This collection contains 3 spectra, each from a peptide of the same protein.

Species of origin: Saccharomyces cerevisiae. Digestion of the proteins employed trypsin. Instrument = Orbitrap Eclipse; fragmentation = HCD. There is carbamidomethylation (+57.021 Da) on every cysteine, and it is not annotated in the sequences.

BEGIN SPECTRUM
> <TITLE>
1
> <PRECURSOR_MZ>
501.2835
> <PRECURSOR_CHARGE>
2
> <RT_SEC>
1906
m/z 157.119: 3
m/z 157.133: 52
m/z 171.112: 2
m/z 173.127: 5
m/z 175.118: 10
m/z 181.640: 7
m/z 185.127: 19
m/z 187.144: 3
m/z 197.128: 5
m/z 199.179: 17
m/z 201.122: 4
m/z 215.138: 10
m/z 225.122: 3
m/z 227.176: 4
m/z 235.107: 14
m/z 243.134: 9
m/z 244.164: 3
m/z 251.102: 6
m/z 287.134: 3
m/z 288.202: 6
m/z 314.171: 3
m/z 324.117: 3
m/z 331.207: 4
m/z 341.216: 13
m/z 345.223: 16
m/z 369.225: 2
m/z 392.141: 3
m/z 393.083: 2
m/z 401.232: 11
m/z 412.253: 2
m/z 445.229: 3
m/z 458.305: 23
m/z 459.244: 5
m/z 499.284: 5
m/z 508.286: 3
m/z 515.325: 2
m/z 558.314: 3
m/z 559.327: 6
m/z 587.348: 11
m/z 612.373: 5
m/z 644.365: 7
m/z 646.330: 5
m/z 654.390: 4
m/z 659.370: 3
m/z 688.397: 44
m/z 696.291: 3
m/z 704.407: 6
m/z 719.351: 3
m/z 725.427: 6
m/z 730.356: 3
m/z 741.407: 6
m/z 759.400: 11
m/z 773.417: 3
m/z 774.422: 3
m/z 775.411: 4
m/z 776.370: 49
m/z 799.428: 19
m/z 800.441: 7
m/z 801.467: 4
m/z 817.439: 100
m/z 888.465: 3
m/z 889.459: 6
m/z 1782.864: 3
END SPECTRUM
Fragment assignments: y7 (817.439) | a2 (157.133) | y6 (688.397) | y4 (458.305) | y7-H2O (799.428) | b2 (185.127) | y3 (345.223) | y5 (587.348) | y1 (175.118) | int(IE-CO) (215.138) | int(IE) (243.134) | y2 (288.202) | int(IE-H2O) (225.122) | b3 (314.171) | int(LG) (171.112)
Candidates:
#1 AIETELGLR (0.99)

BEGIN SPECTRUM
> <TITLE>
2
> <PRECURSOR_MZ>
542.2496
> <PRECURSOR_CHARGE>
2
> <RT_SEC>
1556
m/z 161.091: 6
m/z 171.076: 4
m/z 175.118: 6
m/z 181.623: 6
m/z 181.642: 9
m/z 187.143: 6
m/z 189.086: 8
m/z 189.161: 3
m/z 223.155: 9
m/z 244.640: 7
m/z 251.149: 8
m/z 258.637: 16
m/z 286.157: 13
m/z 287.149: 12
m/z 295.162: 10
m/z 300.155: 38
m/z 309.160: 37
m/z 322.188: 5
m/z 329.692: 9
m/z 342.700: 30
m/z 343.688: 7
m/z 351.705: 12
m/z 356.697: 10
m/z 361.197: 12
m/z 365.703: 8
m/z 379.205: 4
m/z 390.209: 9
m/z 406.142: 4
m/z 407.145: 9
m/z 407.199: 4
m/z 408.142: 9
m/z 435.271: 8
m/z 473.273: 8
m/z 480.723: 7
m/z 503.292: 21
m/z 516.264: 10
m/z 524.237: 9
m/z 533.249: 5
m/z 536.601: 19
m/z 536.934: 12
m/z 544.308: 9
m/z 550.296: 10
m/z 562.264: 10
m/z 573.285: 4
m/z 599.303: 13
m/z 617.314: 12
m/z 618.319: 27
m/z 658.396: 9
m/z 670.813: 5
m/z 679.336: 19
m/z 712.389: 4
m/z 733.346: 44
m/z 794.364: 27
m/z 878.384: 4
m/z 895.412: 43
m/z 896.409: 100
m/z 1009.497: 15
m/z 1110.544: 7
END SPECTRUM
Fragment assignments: y7 (895.412) | y6 (794.364) | y5 (679.336) | y4 (550.296) | b2 (189.086) | y3 (435.271) | a2 (161.091) | y1 (175.118) | prec-H2O 2+ (533.249) | y2 (322.188) | y7-NH3 (878.384) | b2-H2O (171.076)
Candidates:
#1 STTDEDLFR (0.99)
Likely also present: HIQHTIYDDLTNR (3+), giving b2 (251.149) | b3 (379.205) | y3 (390.209) | y4 (503.292) | b4 (516.264) | b5 (617.314) | y5 (618.319) | y6 (733.346) | y7 (896.409) | y8 (1009.497) | y9 (1110.544)

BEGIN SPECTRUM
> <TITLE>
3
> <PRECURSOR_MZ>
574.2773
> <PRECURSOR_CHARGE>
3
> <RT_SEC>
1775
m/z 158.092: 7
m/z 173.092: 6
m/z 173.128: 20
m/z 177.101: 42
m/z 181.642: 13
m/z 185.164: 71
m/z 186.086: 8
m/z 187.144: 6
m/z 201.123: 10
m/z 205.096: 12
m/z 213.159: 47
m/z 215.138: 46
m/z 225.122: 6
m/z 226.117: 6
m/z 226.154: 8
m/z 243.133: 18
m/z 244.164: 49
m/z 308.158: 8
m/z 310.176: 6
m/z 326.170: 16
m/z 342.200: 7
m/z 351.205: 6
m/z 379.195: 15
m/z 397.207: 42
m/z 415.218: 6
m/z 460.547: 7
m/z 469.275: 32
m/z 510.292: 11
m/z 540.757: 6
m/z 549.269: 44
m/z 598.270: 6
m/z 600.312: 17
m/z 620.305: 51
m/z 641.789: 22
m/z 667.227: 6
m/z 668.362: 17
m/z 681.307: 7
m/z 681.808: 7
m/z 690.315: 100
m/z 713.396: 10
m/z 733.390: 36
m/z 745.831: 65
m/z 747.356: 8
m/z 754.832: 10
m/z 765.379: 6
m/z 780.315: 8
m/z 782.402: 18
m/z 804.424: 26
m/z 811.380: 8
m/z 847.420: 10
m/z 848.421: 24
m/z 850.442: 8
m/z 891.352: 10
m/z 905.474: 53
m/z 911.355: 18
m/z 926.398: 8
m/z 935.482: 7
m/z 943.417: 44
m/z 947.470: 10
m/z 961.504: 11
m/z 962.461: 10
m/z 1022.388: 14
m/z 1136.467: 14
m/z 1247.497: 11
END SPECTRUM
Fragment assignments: y12 2+ (690.315) | a2 (185.164) | y13-H2O 2+ (745.831) | y2 (244.164) | b2 (213.159) | y4 (469.275) | y11 2+ (641.789) | y5 (600.312) | y8-H2O (947.470) | y6 (713.396) | y13 2+ (754.832) | y2-H2O (226.154) | y14 2+ (811.380) | y12 3+ (460.547) | b3 (342.200) | y12-NH3 2+ (681.808) | y12-H2O 2+ (681.307) | y9 2+ (540.757) | y10 2+ (598.270) | int(PSDDDH) (667.227)
Candidates:
#1 VLEPSDDDHLMPQPK (0.99)

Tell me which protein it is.
SAGA complex/NuA4 acetyltransferase complex subunit TRA1 (TRA1, P38811).